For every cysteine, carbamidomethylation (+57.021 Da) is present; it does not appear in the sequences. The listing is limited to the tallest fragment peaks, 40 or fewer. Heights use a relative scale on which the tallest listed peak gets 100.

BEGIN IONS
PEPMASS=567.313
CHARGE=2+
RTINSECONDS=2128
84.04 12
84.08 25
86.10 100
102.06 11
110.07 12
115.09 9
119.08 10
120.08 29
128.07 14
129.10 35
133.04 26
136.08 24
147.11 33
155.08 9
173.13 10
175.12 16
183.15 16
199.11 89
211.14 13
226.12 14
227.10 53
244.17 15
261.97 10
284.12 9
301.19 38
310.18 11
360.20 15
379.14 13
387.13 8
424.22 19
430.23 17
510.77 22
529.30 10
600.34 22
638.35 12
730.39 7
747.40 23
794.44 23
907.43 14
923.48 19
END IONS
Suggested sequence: LPEGVTINYK
Assignment confidence: confident, 99%
PTMs: none | Theoretical neutral mass: 1132.6128 Da | Taxon: Canis lupus | Precursor neutral mass: 1132.611 Da | Residues the ladder does not order: G4-V5, T6-I7
Explained peaks:
147.11,y1 +K
310.18,y2 +Y
424.22,y3 +N
638.35,y5 +TI
794.44,y7 +GV
923.48,y8 +E
510.77,y9++ +P
211.14,b2 +LP
129.10,y1-H2O
183.15,a2
284.12,int PEG
84.04,imm(E-H2O)
84.08,imm(K-NH3)
86.10,imm(L/I)
102.06,imm(E)
136.08,imm(Y)

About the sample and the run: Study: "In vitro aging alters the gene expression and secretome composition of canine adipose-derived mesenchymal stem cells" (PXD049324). Derived from Canis lupus familiaris. The sample: strain: adipose-derived mesenchymal stem cells; material: secretome (conditioned culture medium); health: healthy donor; medium: serum-free DMEM low glucose, 48 h; extract: TCA/deoxycholate protein precipitation, trypsin digest. The digesting enzyme was trypsin. Spectra from Q Exactive Plus.